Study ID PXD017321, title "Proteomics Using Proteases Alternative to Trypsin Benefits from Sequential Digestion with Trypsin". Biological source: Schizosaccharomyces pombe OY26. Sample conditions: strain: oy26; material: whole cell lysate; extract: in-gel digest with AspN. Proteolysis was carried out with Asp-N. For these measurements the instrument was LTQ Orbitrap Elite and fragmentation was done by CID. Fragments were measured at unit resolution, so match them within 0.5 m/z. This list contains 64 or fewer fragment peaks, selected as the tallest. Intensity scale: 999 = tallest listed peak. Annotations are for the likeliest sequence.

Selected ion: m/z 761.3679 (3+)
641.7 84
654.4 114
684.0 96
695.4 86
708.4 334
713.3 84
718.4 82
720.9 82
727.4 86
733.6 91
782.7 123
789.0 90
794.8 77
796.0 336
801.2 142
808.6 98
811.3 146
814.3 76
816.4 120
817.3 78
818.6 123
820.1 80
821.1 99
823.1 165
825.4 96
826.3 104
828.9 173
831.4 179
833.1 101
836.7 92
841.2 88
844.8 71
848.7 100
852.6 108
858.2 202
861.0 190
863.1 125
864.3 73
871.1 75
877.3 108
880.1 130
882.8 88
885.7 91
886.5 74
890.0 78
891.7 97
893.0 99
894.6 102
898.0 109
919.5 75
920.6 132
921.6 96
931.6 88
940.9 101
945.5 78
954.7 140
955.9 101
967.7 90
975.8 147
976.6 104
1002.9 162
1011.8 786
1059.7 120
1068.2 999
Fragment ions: 654.4 is b12++, 695.4 is y14++, 789.0 is b15++, 825.4 is y16++, 931.6 is y18++ or b18-H2O++, 1011.8 is b20++, 1068.2 is b21++
Best candidate: DTGFVILFSGNRPGDSSEAALE [high]
Formula: C99H152N26O36
Theoretical neutral mass: 2281.0863 Da
Intensity explained: 25%
From protein: Sulfite reductase [NADPH] subunit beta (sir1, Q1K9C2)
Location: 136-157
Protein's organism: Schizosaccharomyces pombe
Neutral mass: 2281.082 Da
Residues the ladder does not order: D1-I6, L7-F8, S9-R12, P13-D15, S16-A20